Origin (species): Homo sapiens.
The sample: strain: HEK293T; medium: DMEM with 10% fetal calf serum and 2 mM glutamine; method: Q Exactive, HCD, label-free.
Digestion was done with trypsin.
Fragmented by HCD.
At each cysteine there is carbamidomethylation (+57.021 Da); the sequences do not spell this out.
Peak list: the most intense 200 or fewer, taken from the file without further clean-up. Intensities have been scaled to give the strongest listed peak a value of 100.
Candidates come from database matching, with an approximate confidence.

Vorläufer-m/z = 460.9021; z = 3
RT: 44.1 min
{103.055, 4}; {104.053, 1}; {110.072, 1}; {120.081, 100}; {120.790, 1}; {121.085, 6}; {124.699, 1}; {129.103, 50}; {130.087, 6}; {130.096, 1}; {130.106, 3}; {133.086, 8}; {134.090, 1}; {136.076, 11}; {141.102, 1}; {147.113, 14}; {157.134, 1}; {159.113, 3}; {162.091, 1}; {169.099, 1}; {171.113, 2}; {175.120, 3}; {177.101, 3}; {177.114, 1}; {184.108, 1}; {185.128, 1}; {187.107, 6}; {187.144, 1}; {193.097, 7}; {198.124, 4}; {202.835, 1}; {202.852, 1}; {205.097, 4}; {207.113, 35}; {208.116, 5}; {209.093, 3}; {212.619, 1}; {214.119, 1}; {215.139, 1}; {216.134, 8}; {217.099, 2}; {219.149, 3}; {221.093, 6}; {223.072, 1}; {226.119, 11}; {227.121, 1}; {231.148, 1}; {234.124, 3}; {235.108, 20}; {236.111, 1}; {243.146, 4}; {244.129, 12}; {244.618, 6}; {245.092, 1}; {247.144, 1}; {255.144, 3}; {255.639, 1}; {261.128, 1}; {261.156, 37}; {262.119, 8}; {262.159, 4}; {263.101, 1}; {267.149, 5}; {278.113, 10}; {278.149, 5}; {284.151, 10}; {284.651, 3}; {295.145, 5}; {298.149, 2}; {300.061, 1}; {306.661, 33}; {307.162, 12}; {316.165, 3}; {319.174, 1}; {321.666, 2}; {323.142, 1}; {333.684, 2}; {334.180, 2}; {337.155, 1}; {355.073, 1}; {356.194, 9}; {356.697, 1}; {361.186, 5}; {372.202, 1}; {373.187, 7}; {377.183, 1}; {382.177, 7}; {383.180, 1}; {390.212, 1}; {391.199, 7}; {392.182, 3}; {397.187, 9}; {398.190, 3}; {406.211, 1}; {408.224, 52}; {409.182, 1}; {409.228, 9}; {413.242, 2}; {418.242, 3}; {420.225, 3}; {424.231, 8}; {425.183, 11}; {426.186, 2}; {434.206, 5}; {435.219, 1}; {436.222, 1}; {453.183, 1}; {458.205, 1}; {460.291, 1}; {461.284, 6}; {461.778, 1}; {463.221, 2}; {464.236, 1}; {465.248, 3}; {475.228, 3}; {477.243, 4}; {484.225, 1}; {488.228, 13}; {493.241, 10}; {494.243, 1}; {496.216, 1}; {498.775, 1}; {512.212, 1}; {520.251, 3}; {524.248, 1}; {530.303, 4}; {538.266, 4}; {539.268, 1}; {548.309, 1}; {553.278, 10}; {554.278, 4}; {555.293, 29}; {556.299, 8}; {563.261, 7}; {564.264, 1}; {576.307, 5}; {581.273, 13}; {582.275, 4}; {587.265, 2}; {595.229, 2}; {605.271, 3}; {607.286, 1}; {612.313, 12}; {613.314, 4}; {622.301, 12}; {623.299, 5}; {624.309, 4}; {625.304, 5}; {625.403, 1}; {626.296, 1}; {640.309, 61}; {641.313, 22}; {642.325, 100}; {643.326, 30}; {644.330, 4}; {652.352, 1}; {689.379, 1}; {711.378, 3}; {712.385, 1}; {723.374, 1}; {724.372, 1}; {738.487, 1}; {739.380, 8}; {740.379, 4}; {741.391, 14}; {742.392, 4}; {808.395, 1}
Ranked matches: {"SKGYGFVSFFNK": 0.99}
Mods: none
Calculated mass: 1379.6874 Da
Error: -2.1 ppm
Intensity explained: 74%
Cleavages seen: 9 of 11
From protein: Cytotoxic granule associated RNA binding protein TIA1 (TIA1, P31483)
Protein positions: 146-157
Organism: Homo sapiens
Order taken from the database: S1-K2, G3-Y4
Marked peaks: 120.081 (imm F), 121.085 (imm F 13C), 129.103 (y1-H2O+), 130.087 (y1-NH3+), 130.106 (y1-H2O+ 13C), 136.076 (imm Y), 147.113 (y1+), 159.113 (int VS-CO), 169.099 (int VS-H2O), 177.101 (int GF-CO), 187.107 (int VS), 193.097 (int GY-CO), 198.124 (b2-H2O+), 205.097 (int GF), 207.113 (int SF-CO), 208.116 (int SF-CO 13C), 216.134 (b2+), 217.099 (int SF-H2O), 219.149 (int FV-CO), 221.093 (int GY), 234.124 (int FN-CO), 235.108 (int SF), 236.111 (int SF 13C), 243.146 (y2-H2O+), 244.129 (y2-NH3+), 247.144 (int FV), 255.144 (b3-H2O+), 261.156 (y2+), 262.119 (int FN), 262.159 (y2+ 13C), 267.149 (int FF-CO), 278.113 (int GYG), 278.149 (y4++), 295.145 (int FF), 321.666 (y5++), 361.186 (b7-H2O++), 382.177 (int SFF), 383.180 (int SFF 13C), 390.212 (y3-H2O+), 391.199 (y3-NH3+), 406.211 (int KGYG), 408.224 (y3+), 409.228 (y3+ 13C), 425.183 (int GYGF), 426.186 (int GYGF 13C), 436.222 (b4+), 464.236 (y8-H2O++), 465.248 (a5+), 475.228 (b5-H2O+), 493.241 (b5+), 494.243 (b5+ 13C), 496.216 (int SFFN), 538.266 (y4-NH3+), 539.268 (y4-NH3+ 13C), 555.293 (y4+), 556.299 (y4+ 13C), 612.313 (a6+), 613.314 (a6+ 13C), 622.301 (b6-H2O+), 623.299 (b6-H2O+ 13C), 624.309 (b6-H2O+ 13C2), 625.304 (y5-NH3+), 640.309 (b6+), 641.313 (b6+ 13C), 642.325 (y5+), 643.326 (y5+ 13C), 644.330 (y5+ 13C2), 711.378 (a7+), 712.385 (a7+ 13C), 739.380 (b7+), 740.379 (b7+ 13C), 741.391 (y6+), 742.392 (y6+ 13C), 808.395 (b8-H2O+)